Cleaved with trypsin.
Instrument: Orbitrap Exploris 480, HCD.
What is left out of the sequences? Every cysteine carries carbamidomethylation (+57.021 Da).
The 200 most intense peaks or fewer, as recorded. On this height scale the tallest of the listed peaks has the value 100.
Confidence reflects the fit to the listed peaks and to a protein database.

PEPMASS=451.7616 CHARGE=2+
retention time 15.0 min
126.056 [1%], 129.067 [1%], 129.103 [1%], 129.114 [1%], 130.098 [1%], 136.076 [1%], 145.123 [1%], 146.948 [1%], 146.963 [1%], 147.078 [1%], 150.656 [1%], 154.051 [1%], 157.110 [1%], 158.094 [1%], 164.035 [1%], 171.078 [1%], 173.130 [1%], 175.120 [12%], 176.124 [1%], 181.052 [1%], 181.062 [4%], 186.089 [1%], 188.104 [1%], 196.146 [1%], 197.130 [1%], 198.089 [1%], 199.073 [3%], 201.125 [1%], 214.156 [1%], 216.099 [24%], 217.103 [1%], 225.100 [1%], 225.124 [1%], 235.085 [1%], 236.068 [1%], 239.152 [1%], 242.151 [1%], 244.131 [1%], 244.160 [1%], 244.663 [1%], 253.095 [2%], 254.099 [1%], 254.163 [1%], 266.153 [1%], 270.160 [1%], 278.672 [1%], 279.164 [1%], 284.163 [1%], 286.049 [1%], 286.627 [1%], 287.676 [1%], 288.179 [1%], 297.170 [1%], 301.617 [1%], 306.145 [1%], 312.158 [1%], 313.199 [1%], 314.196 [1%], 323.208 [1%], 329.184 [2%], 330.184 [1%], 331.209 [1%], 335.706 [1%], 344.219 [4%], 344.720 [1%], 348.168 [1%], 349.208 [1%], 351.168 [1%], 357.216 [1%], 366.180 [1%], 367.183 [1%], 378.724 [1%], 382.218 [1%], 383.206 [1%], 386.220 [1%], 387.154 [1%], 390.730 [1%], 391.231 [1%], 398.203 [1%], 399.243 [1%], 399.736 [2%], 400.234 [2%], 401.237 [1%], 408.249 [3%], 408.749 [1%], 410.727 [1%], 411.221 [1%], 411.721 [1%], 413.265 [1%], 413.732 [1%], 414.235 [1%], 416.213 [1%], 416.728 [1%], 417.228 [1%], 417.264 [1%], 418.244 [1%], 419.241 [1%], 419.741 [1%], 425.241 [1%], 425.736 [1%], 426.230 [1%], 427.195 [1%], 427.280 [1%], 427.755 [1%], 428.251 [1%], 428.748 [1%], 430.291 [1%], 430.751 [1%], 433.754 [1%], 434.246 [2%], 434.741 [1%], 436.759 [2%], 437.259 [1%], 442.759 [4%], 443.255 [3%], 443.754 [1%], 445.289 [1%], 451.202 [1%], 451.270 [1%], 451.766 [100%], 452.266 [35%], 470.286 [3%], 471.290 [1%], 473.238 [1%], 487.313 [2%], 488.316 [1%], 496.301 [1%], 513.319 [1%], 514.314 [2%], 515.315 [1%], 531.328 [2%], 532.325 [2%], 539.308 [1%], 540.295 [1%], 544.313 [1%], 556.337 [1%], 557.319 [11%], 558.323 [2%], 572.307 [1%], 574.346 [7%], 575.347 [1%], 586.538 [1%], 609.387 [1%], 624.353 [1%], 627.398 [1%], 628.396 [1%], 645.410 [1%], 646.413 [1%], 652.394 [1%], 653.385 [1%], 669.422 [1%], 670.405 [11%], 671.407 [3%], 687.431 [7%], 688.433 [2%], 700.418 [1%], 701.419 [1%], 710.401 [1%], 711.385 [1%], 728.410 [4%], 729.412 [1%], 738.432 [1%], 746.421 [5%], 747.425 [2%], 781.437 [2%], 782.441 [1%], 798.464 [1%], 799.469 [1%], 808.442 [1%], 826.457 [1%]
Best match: SQLSGVRR
Match probability: 99%
Precursor mass error: -0.8 ppm
Bond coverage: 7 of 7
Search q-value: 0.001
Protein match: RING-type E3 ubiquitin transferase (LOC113499596, A0A7E5W6Q4)
Position in protein: 204-211
Protein's organism: Trichoplusia ni
Observed mass: 901.509 Da
Assignments: p^2 at 451.77; p^2 iso1 at 452.27; b2 at 216.10; y1 at 175.12; y6-NH3 at 670.41; y5-NH3 at 557.32; y5 at 574.35; y6 at 687.43; p-H2O^2 at 442.76; y6^2 at 344.22; b7 at 728.41; y7^2 at 408.25; p-NH3^2 at 443.26; y6-NH3 iso1 at 671.41; y4-NH3 at 470.29; b2-NH3 at 199.07; y4 at 487.31; y7-NH3^2 at 399.74; b3 at 329.18; y5-NH3 iso1 at 558.32; internal SGVR at 400.23; y6 iso1 at 688.43; y5 iso1 at 575.35; a2 at 188.10; b2 iso1 at 217.10; y5^2 at 287.68; y6-H2O at 669.42; y6^2 iso1 at 344.72; b7 iso1 at 729.41; a7 at 700.42; y5-H2O at 556.34; y7^2 iso1 at 408.75; y4^2 at 244.16; b2-H2O at 198.09; y7-H2O^2 at 399.24; y2-NH3 at 314.20; y7-NH3 at 798.46; internal QL-CO at 214.16; p-NH3^2 iso1 at 443.75; y1-H2O at 157.11; y1-NH3 at 158.09; y3-NH3 at 413.27; b3-NH3 at 312.16; y4 iso1 at 488.32; y4-NH3 iso1 at 471.29; y5-NH3^2 at 279.16; y1 iso1 at 176.12; internal LS at 201.13; internal SGV at 244.13; y5^2 iso1 at 288.18; b5 at 473.24; immonium R at 129.11; b7-H2O at 710.40; b6 at 572.31; y4^2 iso1 at 244.66; internal QL at 242.15; a7 iso1 at 701.42; y3 at 430.29; b4-H2O at 398.20; internal LS-CO at 173.13; b4 at 416.21; y7-NH3 iso1 at 799.47; internal GVR at 313.20; b7-NH3 at 711.39; a6 at 544.31; b3 iso1 at 330.18; y5-H2O^2 at 278.67; internal SGVR iso1 at 401.24; internal LSGV at 357.22; y6-NH3^2 at 335.71